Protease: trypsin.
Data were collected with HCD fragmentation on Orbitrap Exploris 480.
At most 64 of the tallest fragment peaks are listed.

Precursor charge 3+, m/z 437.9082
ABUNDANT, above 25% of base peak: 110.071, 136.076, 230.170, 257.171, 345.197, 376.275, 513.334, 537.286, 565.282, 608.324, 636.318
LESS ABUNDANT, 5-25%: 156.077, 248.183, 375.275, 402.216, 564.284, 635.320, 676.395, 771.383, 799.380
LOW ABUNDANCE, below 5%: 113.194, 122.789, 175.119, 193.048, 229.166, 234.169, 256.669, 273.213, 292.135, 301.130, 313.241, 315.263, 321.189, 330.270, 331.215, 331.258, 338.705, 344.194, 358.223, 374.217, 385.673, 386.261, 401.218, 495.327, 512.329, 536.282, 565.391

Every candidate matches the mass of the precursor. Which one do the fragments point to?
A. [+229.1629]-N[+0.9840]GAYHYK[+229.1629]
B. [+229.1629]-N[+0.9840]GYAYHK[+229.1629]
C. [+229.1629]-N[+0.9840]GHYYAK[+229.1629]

Result: B, [+229.1629]-N[+0.9840]GYAYHK[+229.1629].

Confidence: 99%
Matched peaks: immonium H = 110.07; immonium Y = 136.08; cleaved tag = 230.17; y2^2 = 257.17; internal-YH = 301.13; y3^2 = 338.71; b1 = 345.20; y4^2 = 374.22; y1 = 376.28; b2 = 402.22; y2 = 513.33; a3 = 537.29; b3 = 565.28; a4 = 608.32; b4 = 636.32; y3 = 676.40; a5 = 771.38; b5 = 799.38